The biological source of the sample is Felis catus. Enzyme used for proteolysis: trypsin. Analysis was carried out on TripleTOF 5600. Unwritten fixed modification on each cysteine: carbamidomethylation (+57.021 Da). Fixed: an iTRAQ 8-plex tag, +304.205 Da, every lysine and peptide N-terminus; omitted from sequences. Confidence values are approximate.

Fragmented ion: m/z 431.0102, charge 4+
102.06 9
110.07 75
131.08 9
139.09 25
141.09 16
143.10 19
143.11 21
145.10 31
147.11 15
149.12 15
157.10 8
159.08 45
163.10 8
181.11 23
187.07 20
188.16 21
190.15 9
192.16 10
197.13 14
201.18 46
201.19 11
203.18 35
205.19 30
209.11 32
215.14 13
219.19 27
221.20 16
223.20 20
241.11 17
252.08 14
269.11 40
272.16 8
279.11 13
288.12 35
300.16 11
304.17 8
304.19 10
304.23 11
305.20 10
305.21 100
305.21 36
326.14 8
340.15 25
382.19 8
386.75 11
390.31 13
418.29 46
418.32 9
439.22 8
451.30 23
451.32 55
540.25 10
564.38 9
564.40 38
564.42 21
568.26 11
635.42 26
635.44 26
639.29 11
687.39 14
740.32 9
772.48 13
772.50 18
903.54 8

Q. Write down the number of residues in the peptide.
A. Length: 10 residues.

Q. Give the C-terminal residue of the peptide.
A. K = lysine.

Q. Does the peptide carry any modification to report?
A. No, there is none to report.

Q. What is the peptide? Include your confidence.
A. ITGEIMHALK
Est. probability: 99%
Competing matches: nothing close

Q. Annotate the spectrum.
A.
m/z 110.07: immonium H
m/z 288.12: internal-TGE
m/z 305.21: cleaved tag
m/z 340.15: internal-MHA
m/z 386.75: y4^2+
m/z 390.31: a1
m/z 451.32: y1
m/z 635.44: y3
m/z 772.50: y4
m/z 903.54: y5